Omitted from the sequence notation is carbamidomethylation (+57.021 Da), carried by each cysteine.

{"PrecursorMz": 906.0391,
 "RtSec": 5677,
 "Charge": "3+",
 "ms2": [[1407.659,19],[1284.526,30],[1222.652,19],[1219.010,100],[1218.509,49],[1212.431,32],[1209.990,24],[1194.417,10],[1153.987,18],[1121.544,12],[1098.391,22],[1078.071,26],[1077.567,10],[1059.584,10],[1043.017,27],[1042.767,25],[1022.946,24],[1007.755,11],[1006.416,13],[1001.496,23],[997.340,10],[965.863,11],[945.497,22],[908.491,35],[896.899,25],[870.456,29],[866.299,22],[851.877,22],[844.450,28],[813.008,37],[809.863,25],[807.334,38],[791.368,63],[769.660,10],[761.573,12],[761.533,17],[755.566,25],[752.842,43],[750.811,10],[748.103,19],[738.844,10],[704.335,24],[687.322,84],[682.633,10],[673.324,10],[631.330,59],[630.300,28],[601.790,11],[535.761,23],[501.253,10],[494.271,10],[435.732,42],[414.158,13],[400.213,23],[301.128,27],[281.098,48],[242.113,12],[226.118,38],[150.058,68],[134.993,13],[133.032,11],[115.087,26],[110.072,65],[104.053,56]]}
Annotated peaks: y1 +M at 150.058, y2 +M at 281.098, y7 at 866.299, y8 +M at 997.340, y9 +T at 1098.391, y10 +N at 1212.431, b5 at 494.271, b6 +H at 631.330, b8++ +PA at 400.213, b9 +A at 870.456, b9++ at 435.732, b10 +M at 1001.496, b10++ at 501.253, b12++ +SN at 601.790, b13++ +G at 630.300, b14++ +N at 687.322, b15++ +M at 752.842, b16++ +N at 809.863, b20++ at 1022.946, b22++ +MM at 1153.987, b23++ +E at 1218.509, y10-H2O at 1194.417, b11-H2O++ at 535.761, b17-NH3++ at 851.877, b23-NH3++ at 1209.990, a2 at 115.087, imm(M) at 104.053, imm(H) at 110.072, b23++ isotope at 1219.010
Possible sequences:
#1 AALTHHPAAMSNGNMNTMGHMMEMM: 99%
Calculated mass: 2715.0977 Da
Matched intensity: 58%
Protein's organism: Homo sapiens
Order not fixed by the main ion series: A1-H5, P7-A8, S11-N12, G19-H20

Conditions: Source organism: Homo sapiens. Sample details: strain: U2OS; material: cells; extract: SUMO-modified peptides enriched; method: Q Exactive HF, unfractionated; fraction: unfractionated. Fragmentation by HCD.